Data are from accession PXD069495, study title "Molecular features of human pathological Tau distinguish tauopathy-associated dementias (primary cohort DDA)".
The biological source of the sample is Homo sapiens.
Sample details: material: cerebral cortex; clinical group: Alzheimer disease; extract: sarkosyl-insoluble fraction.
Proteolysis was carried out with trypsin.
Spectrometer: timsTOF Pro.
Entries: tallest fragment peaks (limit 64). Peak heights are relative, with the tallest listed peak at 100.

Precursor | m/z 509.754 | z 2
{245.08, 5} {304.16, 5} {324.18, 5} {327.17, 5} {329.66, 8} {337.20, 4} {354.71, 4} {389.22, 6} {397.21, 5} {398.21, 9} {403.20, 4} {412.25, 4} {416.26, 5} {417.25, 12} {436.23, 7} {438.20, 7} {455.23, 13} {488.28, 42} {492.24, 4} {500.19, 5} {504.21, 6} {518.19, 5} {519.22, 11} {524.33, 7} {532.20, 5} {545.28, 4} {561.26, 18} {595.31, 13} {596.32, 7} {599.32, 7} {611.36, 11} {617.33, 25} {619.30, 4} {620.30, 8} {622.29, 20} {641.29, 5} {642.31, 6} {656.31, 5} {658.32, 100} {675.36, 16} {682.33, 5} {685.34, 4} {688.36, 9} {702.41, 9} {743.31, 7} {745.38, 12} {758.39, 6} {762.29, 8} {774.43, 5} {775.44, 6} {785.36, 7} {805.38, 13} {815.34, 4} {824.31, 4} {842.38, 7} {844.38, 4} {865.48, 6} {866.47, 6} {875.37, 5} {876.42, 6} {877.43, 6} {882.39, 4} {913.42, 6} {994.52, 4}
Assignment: AAAFPGDVDR, probability 99%
Chemical formula: C44H67N13O15
Share of listed intensity explained: 29%
Termini: one end was not made by the enzyme
Stretches of unproven order: G6-D7, V8-D9
Marked peaks: 658.32 is y6; 561.26 is y5; 805.38 is y7; 329.66 is y6^2; 877.43 is y8 isotope; 876.42 is y8; 389.22 is y3; 641.29 is y6-NH3; 403.20 is y7^2; 844.38 is b9